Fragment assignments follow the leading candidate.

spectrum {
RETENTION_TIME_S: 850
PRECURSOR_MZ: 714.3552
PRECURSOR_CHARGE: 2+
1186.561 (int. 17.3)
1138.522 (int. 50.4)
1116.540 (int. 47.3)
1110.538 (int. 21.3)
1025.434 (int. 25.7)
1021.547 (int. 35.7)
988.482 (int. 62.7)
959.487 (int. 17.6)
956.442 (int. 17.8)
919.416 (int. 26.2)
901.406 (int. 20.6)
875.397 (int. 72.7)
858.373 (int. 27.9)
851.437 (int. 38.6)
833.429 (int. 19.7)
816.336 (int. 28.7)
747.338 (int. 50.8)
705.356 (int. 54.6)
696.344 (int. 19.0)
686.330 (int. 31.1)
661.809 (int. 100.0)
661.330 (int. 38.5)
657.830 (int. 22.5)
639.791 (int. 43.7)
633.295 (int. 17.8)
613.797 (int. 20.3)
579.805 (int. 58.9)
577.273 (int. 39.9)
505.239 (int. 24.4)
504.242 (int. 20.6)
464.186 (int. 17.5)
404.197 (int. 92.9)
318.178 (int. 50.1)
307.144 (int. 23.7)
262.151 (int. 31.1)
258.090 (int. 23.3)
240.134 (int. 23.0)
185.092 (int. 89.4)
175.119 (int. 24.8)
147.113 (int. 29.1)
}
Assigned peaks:
y1+: 147.113
y4+: 318.178
b5+: 464.186
y6+: 504.242
b6+: 577.273
y12++: 579.805
p-H2O++: 705.356
y9+: 851.437
y11+: 1021.547
b11+: 1110.538
Suggested sequence: GPDHGIHPLAN(+0.98)GGGK (confidence 98%)
Molecular formula: C61H94N20O20
Precursor mass error: +0.4 ppm
Explained intensity: 25%
Bonds covered: 7 of 14
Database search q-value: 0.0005
From protein: Oil body-associated protein 1A (OBAP1A, Q9ZVY7)
Precursor neutral mass: 1426.696 Da

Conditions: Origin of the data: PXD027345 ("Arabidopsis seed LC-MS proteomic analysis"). The sample was prepared from Arabidopsis thaliana. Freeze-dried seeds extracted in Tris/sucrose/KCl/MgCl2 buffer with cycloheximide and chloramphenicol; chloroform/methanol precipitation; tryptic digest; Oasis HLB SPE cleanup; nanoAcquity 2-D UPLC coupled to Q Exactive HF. Sample details: strain: Columbia-0; material: germinating seeds; genotype: wild type; extract: total protein, chloroform/methanol precipitation, tryptic digest. Proteolysis was carried out with trypsin. Instrument: Q Exactive HF (fragmentation by HCD).